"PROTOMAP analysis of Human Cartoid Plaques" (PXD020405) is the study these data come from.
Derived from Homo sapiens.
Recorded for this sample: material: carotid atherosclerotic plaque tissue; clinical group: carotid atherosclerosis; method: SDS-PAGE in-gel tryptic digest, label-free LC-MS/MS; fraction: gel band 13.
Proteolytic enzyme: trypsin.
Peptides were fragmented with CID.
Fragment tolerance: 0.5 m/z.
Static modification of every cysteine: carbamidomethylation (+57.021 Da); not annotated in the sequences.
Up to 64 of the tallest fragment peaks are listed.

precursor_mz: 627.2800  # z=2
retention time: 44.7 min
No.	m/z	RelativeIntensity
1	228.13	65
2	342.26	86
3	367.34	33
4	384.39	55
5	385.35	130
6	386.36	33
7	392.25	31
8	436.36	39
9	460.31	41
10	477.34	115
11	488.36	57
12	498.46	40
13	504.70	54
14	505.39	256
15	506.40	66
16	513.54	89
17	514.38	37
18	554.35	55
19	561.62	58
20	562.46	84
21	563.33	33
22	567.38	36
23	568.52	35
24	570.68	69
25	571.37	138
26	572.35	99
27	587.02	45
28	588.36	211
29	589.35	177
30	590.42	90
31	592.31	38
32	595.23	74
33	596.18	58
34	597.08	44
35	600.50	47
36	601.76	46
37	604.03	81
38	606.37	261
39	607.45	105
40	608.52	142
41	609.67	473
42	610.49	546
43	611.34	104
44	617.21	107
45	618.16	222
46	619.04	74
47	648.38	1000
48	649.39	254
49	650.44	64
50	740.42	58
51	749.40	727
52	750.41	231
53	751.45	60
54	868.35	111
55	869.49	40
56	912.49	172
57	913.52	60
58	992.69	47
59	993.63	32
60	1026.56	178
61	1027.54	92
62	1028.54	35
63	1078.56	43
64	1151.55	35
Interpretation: INNYTPDM[+15.9949]NR (very high)
Calculated monoisotopic mass: 1252.5506 Da | Error: -4.1 ppm | Share of listed intensity explained: 50% | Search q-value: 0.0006 | Protein's organism: Homo sapiens | Neutral mass: 1252.545 Da | Stretches of unproven order: I1-N2, P6-D7, M8-R10
Matched peaks:
436.36: y3
648.38: y5
749.40: y6
912.49: y7
1026.56: y8
228.13: b2
342.26: b3
505.39: b4
606.37: b5
488.36: b4-NH3
588.36: b5-H2O
477.34: a4
506.40: b4 iso1
607.45: b5 iso1
649.39: y5 iso1
750.41: y6 iso1
913.52: y7 iso1
1027.54: y8 iso1